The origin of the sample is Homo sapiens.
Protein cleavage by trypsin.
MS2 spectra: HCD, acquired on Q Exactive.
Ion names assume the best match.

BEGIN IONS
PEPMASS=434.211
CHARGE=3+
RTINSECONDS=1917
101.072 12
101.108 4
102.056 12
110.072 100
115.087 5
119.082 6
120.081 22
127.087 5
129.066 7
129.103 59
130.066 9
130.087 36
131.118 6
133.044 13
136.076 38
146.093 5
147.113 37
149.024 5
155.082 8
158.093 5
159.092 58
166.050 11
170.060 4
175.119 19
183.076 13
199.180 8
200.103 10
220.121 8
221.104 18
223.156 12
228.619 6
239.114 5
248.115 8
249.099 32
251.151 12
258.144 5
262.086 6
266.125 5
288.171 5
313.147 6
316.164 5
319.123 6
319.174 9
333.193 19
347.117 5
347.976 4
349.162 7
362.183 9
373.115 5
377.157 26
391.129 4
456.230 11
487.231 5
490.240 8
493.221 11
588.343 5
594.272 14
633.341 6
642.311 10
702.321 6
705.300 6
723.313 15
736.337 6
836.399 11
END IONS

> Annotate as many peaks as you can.
147.113	y1 +K
333.193	y2 +W
493.221	y3 +C(cam)
594.272	y4 +T
723.313	y5 +E
836.399	y6 +I
487.231	y7^2 +H
200.103	b2 +AQ
129.103	y1-H2O
130.087	y1-NH3
316.164	y2-NH3
705.300	y5-H2O
183.076	b2-NH3
373.115	internal ETC(cam)-H2O
391.129	internal ETC(cam)
101.072	Q immonium
101.108	K immonium
102.056	E immonium
110.072	H immonium
133.044	C(cam) immonium
159.092	W immonium

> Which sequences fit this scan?
AQQHIETC(cam)WK
Est. probability: 99%

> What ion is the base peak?
The peak at m/z 110.072 comes from H immonium, that is, the immonium ion of histidine.

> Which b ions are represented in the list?
b2.